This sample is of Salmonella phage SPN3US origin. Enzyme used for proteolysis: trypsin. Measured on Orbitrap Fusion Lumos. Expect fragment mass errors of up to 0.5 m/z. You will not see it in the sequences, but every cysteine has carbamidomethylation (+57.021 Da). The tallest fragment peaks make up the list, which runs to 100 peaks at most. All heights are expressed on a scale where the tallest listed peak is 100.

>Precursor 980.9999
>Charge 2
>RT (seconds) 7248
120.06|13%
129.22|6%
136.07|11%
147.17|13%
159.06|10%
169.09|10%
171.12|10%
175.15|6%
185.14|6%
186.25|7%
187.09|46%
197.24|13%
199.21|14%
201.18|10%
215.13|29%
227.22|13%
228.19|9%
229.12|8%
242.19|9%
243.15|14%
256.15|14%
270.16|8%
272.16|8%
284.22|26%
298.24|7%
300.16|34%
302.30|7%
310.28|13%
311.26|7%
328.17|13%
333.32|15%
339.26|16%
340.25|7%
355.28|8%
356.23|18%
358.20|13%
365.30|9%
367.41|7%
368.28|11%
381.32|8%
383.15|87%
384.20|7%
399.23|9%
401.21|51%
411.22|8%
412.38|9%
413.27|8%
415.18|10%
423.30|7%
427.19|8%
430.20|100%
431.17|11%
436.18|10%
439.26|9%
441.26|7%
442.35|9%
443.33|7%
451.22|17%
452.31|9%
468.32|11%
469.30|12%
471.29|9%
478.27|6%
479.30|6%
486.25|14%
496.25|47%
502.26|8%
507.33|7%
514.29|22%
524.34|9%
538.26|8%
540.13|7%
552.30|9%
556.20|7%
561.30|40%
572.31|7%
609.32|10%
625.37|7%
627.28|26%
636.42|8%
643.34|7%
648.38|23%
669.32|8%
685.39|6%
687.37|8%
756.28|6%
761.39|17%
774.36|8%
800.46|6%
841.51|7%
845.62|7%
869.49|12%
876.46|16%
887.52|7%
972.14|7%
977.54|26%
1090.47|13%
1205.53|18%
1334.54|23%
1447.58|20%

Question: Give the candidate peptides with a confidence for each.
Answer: GELTIIEDLTDLSMPWK [99%]

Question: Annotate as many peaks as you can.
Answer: 129.22 [y1-H2O]; 147.17 [y1]; 169.09 [b2-H2O]; 187.09 [b2]; 272.16 [a3]; 300.16 [b3]; 333.32 [y2]; 383.15 [b4-H2O]; 401.21 [b4]; 430.20 [y3]; 431.17 [y3 isotope]; 486.25 [a5]; 496.25 [b5-H2O]; 514.29 [b5]; 561.30 [y4]; 609.32 [b6-H2O]; 627.28 [b6]; 648.38 [y5]; 756.28 [b7]; 761.39 [y6]; 876.46 [y7]; 972.14 [precursor-H2O++]; 977.54 [y8]; 1090.47 [y9]; 1205.53 [y10]; 1334.54 [y11]; 1447.58 [y12]

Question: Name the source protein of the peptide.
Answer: Putative tail sheath protein (SPN3US_0256, G5DEZ9), residues 526 to 542.

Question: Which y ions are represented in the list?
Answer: y1, y2, y3, y4, y5, y6, y7, y8, y9, y10, y11 and y12.

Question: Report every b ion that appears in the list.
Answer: b2, b3, b4, b5, b6 and b7.